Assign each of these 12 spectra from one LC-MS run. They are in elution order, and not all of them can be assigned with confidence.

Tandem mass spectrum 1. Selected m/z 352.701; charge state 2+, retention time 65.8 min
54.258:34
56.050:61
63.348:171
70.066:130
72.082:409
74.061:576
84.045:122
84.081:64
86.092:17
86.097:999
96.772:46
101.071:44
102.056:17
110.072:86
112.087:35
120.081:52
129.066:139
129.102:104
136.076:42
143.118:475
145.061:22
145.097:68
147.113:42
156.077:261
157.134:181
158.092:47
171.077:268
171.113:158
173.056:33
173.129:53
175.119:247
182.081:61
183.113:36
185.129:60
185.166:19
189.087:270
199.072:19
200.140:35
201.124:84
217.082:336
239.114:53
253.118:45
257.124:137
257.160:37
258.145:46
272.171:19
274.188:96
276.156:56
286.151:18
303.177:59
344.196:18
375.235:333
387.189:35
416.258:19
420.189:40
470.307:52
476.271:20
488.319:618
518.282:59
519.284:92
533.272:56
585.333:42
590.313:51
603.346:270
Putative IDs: none found
Observed mass: 703.387 Da

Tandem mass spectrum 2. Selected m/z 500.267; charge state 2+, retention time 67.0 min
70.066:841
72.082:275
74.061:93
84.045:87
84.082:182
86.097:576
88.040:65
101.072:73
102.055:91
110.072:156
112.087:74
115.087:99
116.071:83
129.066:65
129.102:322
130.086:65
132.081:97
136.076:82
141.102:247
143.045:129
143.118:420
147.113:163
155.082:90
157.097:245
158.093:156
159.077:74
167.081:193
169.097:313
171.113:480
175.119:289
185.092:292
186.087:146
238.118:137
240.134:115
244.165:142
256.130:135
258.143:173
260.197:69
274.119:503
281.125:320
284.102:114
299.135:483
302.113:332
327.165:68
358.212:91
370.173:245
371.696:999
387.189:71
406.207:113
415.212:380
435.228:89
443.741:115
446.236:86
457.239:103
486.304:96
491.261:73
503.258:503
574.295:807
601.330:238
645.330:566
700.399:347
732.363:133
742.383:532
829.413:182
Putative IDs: not identified
Observed mass: 998.519 Da

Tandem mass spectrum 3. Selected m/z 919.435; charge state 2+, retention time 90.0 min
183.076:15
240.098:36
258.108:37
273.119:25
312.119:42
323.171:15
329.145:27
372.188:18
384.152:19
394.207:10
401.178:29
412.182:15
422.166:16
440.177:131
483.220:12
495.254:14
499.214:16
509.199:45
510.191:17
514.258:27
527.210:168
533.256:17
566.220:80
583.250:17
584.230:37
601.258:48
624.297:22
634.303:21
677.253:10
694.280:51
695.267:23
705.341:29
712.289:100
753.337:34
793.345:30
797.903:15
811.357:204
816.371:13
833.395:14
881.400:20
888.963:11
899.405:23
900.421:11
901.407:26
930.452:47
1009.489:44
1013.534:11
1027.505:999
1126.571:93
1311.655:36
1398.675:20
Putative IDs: unassigned
Observed mass: 1836.855 Da

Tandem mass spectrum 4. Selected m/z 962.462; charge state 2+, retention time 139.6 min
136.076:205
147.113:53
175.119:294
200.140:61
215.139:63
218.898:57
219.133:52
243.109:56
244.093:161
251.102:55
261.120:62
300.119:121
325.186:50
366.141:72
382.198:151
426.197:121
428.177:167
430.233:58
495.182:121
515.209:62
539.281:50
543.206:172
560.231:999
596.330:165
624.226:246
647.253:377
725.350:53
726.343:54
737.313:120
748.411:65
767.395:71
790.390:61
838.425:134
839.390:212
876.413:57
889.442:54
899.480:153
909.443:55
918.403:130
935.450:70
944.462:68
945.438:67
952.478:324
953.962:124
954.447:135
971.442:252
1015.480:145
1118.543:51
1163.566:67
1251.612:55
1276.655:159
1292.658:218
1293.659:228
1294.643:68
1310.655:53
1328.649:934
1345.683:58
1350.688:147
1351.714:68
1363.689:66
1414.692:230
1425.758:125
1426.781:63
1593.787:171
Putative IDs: unassigned
Observed mass: 1922.909 Da

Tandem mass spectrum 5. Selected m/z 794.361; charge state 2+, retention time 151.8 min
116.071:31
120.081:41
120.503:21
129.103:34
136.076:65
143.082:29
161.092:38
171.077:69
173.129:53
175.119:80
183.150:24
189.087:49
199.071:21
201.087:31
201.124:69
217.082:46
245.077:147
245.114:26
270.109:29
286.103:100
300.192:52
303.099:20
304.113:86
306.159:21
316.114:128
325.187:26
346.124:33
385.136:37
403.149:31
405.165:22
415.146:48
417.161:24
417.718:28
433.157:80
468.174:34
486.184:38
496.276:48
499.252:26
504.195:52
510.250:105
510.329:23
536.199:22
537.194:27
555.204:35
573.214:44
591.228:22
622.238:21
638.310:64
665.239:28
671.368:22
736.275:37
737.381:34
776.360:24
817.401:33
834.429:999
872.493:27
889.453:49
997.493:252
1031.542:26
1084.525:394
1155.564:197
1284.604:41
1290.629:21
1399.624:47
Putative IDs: unknown
Observed mass: 1586.707 Da

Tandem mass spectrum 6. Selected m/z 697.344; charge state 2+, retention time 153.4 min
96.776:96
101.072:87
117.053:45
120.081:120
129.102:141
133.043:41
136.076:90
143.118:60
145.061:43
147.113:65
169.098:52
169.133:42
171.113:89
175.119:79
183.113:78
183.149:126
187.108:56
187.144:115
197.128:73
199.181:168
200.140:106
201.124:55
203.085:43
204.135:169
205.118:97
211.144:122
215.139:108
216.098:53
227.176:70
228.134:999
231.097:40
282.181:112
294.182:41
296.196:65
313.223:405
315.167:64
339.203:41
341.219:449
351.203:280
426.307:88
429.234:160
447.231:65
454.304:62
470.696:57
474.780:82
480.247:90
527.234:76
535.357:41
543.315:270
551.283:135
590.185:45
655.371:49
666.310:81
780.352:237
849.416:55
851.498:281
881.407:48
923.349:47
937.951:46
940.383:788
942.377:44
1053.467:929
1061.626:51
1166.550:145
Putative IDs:
#1 GGLILC[+57.0215]NDADFAK, probability 99%
Molecular formula: C60H96N16O20S
Monoisotopic mass: 1392.6708 Da
Bond coverage: 8 of 12
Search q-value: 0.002
Observed mass: 1392.673 Da
Marked peaks: imm. F (120.081) | y1-H2O (129.102) | imm. C(cam) (133.043) | internal-GL-CO (143.118) | y1 (147.113) | internal-GL (171.113) | internal-LI-CO (199.181) | a3 (200.140) | y2-NH3 (201.124) | internal-LI (227.176) | b3 (228.134) | a4 (313.223) | b4 (341.219) | a5 (426.307) | b5 (454.304) | y8(2+) (470.696) | y4 (480.247) | y9(2+) (527.234) | y5 (551.283) | y6 (666.310) | y7 (780.352) | y8-NH3 (923.349) | y8 (940.383) | y9 (1053.467) | y10 (1166.550)

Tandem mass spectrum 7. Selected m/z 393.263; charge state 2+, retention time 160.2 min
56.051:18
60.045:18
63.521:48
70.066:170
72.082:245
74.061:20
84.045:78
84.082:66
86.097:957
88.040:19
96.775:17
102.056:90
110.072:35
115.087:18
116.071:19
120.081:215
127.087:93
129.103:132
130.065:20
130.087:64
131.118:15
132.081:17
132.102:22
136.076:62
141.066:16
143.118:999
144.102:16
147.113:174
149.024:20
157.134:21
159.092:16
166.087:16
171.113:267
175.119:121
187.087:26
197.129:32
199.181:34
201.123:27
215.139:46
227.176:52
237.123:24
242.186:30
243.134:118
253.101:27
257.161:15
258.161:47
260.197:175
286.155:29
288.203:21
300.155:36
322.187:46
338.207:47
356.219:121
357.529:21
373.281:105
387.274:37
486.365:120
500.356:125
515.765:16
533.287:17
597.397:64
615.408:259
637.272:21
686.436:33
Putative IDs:
#1 GLELLIK, probability 85%
#2 something else, probability 15%
Molecular formula: C37H68N8O10
Monoisotopic mass: 784.5058 Da
Bond coverage: 5 of 6
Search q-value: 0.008
Observed mass: 784.511 Da
Marked peaks: imm. E-H2O (84.045) | imm. K-NH3 (84.082) | imm. L/I (86.097) | imm. E (102.056) | y1-H2O (129.103) | y1-NH3 (130.087) | a2 (143.118) | y1 (147.113) | b2 (171.113) | internal-LL-CO (199.181) | internal-LE-CO (215.139) | internal-LL (227.176) | y2-H2O (242.186) | internal-LE (243.134) | y2 (260.197) | b3 (300.155) | internal-LEL-H2O (338.207) | internal-LEL (356.219) | y3 (373.281) | y4 (486.365) | y5-H2O (597.397) | y5 (615.408)

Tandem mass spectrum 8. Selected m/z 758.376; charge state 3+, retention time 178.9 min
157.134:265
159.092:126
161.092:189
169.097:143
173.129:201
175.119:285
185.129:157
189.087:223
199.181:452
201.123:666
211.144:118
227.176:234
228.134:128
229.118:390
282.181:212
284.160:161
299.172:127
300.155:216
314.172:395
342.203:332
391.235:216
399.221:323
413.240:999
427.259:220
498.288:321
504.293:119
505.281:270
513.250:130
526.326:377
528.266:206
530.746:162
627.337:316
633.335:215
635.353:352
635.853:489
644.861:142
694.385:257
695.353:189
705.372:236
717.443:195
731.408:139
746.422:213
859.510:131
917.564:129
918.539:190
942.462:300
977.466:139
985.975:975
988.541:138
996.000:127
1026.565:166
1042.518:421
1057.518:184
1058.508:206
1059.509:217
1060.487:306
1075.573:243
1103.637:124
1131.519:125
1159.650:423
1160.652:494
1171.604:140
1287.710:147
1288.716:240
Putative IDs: unknown
Observed mass: 2272.106 Da

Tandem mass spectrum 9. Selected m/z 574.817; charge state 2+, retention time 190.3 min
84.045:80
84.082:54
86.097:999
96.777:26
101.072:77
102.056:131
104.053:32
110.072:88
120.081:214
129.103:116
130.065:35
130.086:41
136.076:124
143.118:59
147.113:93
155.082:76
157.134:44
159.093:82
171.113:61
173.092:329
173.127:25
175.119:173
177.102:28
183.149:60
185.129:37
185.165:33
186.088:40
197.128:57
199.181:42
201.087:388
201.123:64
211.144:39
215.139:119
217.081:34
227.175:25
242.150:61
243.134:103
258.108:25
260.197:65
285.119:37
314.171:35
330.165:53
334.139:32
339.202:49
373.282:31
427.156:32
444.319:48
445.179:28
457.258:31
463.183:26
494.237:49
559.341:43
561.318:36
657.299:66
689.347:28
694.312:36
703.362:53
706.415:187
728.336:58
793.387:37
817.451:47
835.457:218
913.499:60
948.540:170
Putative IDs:
#1 AEIEFDALLK, probability 99%
Molecular formula: C53H85N11O17
Monoisotopic mass: 1147.6125 Da
Bond coverage: 8 of 9
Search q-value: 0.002
Observed mass: 1147.619 Da
Marked peaks: imm. E-H2O (84.045) | imm. K-NH3 (84.082) | imm. L/I (86.097) | imm. E (102.056) | imm. F (120.081) | y1-H2O (129.103) | y1-NH3 (130.086) | y1 (147.113) | internal-AL-CO (157.134) | a2 (173.092) | internal-AL (185.129) | internal-LL-CO (199.181) | b2 (201.087) | internal-EI-CO (215.139) | internal-LL (227.175) | internal-EI (243.134) | y2 (260.197) | b3 (314.171) | internal-FDA (334.139) | y3 (373.282) | y4 (444.319) | internal-EFDA (463.183) | y5 (559.341) | y6 (706.415) | y7-H2O (817.451) | y7 (835.457) | y8 (948.540)

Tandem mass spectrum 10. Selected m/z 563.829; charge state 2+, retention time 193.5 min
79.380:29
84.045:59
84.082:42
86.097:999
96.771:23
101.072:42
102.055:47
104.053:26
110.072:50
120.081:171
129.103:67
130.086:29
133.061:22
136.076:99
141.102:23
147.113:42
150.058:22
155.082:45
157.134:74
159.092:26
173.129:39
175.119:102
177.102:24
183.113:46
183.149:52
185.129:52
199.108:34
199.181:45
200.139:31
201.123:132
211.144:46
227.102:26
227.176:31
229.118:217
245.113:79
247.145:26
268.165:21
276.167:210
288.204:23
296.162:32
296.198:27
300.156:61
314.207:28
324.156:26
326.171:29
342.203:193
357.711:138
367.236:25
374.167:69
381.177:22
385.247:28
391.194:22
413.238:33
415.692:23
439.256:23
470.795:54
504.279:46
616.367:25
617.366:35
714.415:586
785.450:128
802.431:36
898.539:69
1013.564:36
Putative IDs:
#1 LDLAPVLETR, probability 95%
Molecular formula: C50H87N13O16
Monoisotopic mass: 1125.6394 Da
Bond coverage: 7 of 9
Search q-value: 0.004
Observed mass: 1125.643 Da
Marked peaks: imm. E-H2O (84.045) | imm. L/I (86.097) | imm. E (102.055) | internal-LA-CO (157.134) | y1 (175.119) | internal-LA (185.129) | a2 (201.123) | b2 (229.118) | internal-APV (268.165) | y2 (276.167) | internal-DLA (300.156) | a3 (314.207) | b3 (342.203) | y6(2+) (357.711) | a4 (385.247) | b4 (413.238) | internal-PVLE (439.256) | y5 (617.366) | y6 (714.415) | y7 (785.450) | y8 (898.539) | y9 (1013.564)

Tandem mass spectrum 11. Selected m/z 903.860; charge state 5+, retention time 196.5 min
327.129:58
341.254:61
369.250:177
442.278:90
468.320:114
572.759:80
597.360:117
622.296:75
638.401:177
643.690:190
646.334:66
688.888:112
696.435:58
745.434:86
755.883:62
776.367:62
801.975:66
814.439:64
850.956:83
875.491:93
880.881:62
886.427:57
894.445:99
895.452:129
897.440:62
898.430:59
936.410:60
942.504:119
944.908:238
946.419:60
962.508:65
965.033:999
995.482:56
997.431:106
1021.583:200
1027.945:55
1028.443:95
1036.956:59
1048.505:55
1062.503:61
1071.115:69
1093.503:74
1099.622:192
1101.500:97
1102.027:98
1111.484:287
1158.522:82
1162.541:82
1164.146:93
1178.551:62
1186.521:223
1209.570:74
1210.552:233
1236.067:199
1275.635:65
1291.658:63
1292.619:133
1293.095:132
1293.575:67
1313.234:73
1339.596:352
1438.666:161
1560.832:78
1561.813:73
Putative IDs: no confident match
Observed mass: 4514.264 Da

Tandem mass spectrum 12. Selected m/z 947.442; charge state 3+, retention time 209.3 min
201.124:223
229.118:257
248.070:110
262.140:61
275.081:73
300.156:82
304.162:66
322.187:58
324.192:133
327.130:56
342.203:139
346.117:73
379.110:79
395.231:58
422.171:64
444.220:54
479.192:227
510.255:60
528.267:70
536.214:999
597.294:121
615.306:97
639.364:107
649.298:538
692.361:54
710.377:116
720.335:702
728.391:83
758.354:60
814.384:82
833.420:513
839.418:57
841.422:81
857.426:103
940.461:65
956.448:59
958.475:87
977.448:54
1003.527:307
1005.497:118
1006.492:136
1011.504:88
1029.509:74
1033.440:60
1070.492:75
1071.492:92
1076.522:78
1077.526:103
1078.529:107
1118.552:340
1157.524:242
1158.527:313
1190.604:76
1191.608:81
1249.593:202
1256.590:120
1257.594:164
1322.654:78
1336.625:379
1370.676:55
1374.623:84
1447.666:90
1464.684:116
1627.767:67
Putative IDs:
#1 EVIADSIETAC[+57.0215]NAQSM[+15.9949]DGVLAIGGC[+57.0215]DK, probability 90%
Molecular formula: C114H190N32O46S3
Monoisotopic mass: 2839.2674 Da
Bond coverage: 14 of 26
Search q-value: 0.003
Observed mass: 2839.304 Da
Marked peaks: a2 (201.124) | b2 (229.118) | y2 (262.140) | internal-C[+57.0215]N (275.081) | internal-IAD (300.156) | b3-H2O (324.192) | b3 (342.203) | internal-AC[+57.0215]N (346.117) | b4-H2O (395.231) | y3 (422.171) | y4 (479.192) | b5-H2O (510.255) | b5 (528.267) | y5 (536.214) | b6-H2O (597.294) | y6 (649.298) | b7-H2O (710.377) | y7 (720.335) | y8 (833.420) | b8-H2O (839.418) | b8 (857.426) | b9-H2O (940.461) | b9 (958.475) | b10-H2O (1011.504) | b10 (1029.509) | b13 (1374.623)

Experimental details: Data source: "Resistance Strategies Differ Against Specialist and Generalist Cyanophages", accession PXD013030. Enzyme used for proteolysis: trypsin. How were the spectra acquired? On Q Exactive, using HCD.